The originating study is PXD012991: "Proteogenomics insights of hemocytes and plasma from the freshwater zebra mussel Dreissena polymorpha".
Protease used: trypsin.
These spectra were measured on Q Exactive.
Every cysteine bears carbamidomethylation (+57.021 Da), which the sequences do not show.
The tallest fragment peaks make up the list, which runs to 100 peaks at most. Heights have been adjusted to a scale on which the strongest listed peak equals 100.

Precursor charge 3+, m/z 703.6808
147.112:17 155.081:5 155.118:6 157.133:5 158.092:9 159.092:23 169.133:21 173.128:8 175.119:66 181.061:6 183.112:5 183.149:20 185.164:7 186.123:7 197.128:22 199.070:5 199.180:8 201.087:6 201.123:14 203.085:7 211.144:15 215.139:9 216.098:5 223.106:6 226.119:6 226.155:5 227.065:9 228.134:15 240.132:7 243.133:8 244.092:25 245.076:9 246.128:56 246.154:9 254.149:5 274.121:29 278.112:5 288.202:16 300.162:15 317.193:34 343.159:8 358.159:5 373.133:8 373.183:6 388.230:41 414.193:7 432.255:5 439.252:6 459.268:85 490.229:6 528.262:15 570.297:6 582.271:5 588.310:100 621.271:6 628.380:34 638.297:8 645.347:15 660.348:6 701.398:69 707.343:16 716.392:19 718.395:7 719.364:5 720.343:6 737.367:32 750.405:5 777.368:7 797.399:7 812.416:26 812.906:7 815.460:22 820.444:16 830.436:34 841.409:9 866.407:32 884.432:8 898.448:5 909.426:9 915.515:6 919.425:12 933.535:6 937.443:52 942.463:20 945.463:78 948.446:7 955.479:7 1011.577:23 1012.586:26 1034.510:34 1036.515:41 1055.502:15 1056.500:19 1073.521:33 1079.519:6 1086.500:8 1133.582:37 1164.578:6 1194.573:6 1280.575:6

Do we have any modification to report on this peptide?
Negative.

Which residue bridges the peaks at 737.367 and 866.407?
The spacing of 129.040 matches glutamate (E), whose residue mass is 129.043.

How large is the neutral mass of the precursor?
That works out to 2108.021 Da: (m/z − 1.00728) × 3.

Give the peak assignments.
175.119 -> y1; 246.154 -> y2; 317.193 -> y3; 388.230 -> y4; 459.268 -> y5; 588.310 -> y6; 701.398 -> y7; 830.436 -> y8; 945.463 -> y9; 1073.521 -> y10; 638.297 -> b5; 737.367 -> b6; 866.407 -> b7; 937.443 -> b8; 1036.515 -> b9; 1164.578 -> b10; 158.092 -> y1-NH3; 570.297 -> y6-H2O; 1055.502 -> y10-H2O; 1056.500 -> y10-NH3; 528.262 -> y10-H2O++; 621.271 -> b5-NH3; 720.343 -> b6-NH3; 201.087 -> int. EA; 215.139 -> int. EL-CO; 216.098 -> int. QD-CO; 227.065 -> int. DE-H2O; 228.134 -> int. VQ; 243.133 -> int. EL; 244.092 -> int. QD; 245.076 -> int. DE; 278.112 -> int. YN; 343.159 -> int. NVE; 358.159 -> int. DEL; 373.133 -> int. QDE

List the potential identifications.
KTMYNVEAVQDELEAAAAR
Posterior probability: 99%